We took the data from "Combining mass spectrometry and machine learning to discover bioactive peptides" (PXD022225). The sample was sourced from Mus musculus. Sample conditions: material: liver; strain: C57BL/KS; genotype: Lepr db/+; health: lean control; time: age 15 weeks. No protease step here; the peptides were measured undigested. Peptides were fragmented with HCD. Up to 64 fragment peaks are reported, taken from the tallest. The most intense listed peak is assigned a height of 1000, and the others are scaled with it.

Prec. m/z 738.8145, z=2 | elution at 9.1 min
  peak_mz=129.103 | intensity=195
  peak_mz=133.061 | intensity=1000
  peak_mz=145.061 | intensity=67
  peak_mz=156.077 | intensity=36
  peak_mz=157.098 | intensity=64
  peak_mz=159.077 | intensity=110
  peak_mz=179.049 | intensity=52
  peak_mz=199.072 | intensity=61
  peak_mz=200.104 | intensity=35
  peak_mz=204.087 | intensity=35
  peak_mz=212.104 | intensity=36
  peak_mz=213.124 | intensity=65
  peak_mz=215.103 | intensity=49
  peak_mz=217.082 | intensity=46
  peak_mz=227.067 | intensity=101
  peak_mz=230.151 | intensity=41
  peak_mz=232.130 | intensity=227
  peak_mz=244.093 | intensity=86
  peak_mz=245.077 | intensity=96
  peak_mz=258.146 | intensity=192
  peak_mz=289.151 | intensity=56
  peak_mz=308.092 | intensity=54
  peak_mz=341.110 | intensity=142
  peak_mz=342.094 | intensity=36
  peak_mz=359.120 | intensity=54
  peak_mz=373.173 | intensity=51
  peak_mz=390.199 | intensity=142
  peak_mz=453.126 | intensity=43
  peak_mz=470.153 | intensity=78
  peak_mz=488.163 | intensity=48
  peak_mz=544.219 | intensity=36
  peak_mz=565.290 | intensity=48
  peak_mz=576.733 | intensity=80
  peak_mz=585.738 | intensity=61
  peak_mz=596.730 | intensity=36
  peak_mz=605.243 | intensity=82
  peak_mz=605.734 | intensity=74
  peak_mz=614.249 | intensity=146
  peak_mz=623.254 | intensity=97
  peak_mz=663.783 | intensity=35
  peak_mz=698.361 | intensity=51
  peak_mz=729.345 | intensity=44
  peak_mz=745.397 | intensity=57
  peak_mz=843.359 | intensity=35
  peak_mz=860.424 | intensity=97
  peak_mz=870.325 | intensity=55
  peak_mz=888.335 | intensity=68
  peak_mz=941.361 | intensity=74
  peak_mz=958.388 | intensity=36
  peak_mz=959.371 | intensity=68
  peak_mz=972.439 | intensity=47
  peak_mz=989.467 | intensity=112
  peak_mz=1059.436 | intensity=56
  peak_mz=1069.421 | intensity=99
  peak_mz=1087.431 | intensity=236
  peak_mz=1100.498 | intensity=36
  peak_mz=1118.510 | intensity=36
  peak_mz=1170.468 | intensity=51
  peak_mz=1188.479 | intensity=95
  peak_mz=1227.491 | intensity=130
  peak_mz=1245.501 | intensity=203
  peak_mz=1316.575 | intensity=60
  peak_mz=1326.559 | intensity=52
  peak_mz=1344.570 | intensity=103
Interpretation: EDNEEDRAQTGVN (0.99)
Chemical formula: C56H89N19O28; Calculated monoisotopic mass: 1475.6124 Da; Cleavages seen: 11 of 12; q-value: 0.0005; Protein match: Tryptophan 2,3-dioxygenase (Tdo2, P48776); Order not fixed by the main ion series: E1-D2
Fragment matches:
  peak_mz=129.103 | intensity=195 | label=int GV-CO
  peak_mz=133.061 | intensity=1000 | label=y1
  peak_mz=145.061 | intensity=67 | label=n/a
  peak_mz=156.077 | intensity=36 | label=n/a
  peak_mz=157.098 | intensity=64 | label=int GV
  peak_mz=159.077 | intensity=110 | label=int TG
  peak_mz=179.049 | intensity=52 | label=n/a
  peak_mz=199.072 | intensity=61 | label=n/a
  peak_mz=200.104 | intensity=35 | label=int AQ
  peak_mz=204.087 | intensity=35 | label=n/a
  peak_mz=212.104 | intensity=36 | label=n/a
  peak_mz=213.124 | intensity=65 | label=n/a
  peak_mz=215.103 | intensity=49 | label=y2-NH3
  peak_mz=217.082 | intensity=46 | label=a2
  peak_mz=227.067 | intensity=101 | label=b2-H2O
  peak_mz=230.151 | intensity=41 | label=n/a
  peak_mz=232.130 | intensity=227 | label=y2
  peak_mz=244.093 | intensity=86 | label=int NE
  peak_mz=245.077 | intensity=96 | label=b2
  peak_mz=258.146 | intensity=192 | label=int TGV
  peak_mz=289.151 | intensity=56 | label=y3
  peak_mz=308.092 | intensity=54 | label=n/a
  peak_mz=341.110 | intensity=142 | label=b3-H2O
  peak_mz=342.094 | intensity=36 | label=b3-NH3
  peak_mz=359.120 | intensity=54 | label=b3
  peak_mz=373.173 | intensity=51 | label=y4-NH3
  peak_mz=390.199 | intensity=142 | label=y4
  peak_mz=453.126 | intensity=43 | label=n/a
  peak_mz=470.153 | intensity=78 | label=b4-H2O
  peak_mz=488.163 | intensity=48 | label=b4
  peak_mz=544.219 | intensity=36 | label=b9^2
  peak_mz=565.290 | intensity=48 | label=n/a
  peak_mz=576.733 | intensity=80 | label=n/a
  peak_mz=585.738 | intensity=61 | label=b10-H2O^2
  peak_mz=596.730 | intensity=36 | label=n/a
  peak_mz=605.243 | intensity=82 | label=n/a
  peak_mz=605.734 | intensity=74 | label=n/a
  peak_mz=614.249 | intensity=146 | label=b11-H2O^2
  peak_mz=623.254 | intensity=97 | label=b11^2
  peak_mz=663.783 | intensity=35 | label=b12-H2O^2
  peak_mz=698.361 | intensity=51 | label=n/a
  peak_mz=729.345 | intensity=44 | label=n/a
  peak_mz=745.397 | intensity=57 | label=y7
  peak_mz=843.359 | intensity=35 | label=n/a
  peak_mz=860.424 | intensity=97 | label=y8
  peak_mz=870.325 | intensity=55 | label=b7-H2O
  peak_mz=888.335 | intensity=68 | label=b7
  peak_mz=941.361 | intensity=74 | label=b8-H2O
  peak_mz=958.388 | intensity=36 | label=n/a
  peak_mz=959.371 | intensity=68 | label=b8
  peak_mz=972.439 | intensity=47 | label=y9-NH3
  peak_mz=989.467 | intensity=112 | label=y9
  peak_mz=1059.436 | intensity=56 | label=a9
  peak_mz=1069.421 | intensity=99 | label=b9-H2O
  peak_mz=1087.431 | intensity=236 | label=b9
  peak_mz=1100.498 | intensity=36 | label=y10-H2O
  peak_mz=1118.510 | intensity=36 | label=y10
  peak_mz=1170.468 | intensity=51 | label=b10-H2O
  peak_mz=1188.479 | intensity=95 | label=b10
  peak_mz=1227.491 | intensity=130 | label=b11-H2O
  peak_mz=1245.501 | intensity=203 | label=b11
  peak_mz=1316.575 | intensity=60 | label=a12
  peak_mz=1326.559 | intensity=52 | label=b12-H2O
  peak_mz=1344.570 | intensity=103 | label=b12